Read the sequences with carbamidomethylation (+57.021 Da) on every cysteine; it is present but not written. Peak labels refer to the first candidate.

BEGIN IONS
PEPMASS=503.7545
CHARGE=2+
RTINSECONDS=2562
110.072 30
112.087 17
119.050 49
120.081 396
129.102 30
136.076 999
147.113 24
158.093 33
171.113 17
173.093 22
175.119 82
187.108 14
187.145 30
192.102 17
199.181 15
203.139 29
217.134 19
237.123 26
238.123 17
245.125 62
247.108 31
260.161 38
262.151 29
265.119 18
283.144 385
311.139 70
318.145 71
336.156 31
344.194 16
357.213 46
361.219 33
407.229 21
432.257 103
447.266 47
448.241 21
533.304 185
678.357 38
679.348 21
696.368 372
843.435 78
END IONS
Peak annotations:
m/z 112.087: Imm-R-NH3
m/z 120.081: Imm-F
m/z 136.076: Imm-Y
m/z 158.093: y1-NH3
m/z 171.113: int. AV
m/z 173.093: int. TA
m/z 175.119: y1
m/z 187.108: int. VS
m/z 237.123: int. YT-CO
m/z 245.125: y2-NH3
m/z 247.108: int. YT-H2O
m/z 262.151: y2
m/z 265.119: int. YT
m/z 283.144: a2
m/z 311.139: b2
m/z 318.145: int. YTA-H2O
m/z 336.156: int. YTA
m/z 344.194: y3-NH3
m/z 361.219: y3
m/z 432.257: y4
m/z 533.304: y5
m/z 678.357: y6-H2O
m/z 696.368: y6
m/z 843.435: y7
What it could be:
* YFYTAVSR - near certain, 99%
Mods: none
Chemical formula: C48H67N11O13
Intensity explained: 87%
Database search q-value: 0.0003

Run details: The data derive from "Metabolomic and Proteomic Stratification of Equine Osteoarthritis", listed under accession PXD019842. The analysed material came from Equus caballus. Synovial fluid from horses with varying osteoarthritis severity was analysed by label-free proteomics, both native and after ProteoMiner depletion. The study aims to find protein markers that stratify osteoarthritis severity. The sample: material: synovial fluid; extract: ProteoMiner depleted. The protease here was trypsin. The peptides were measured on Q Exactive.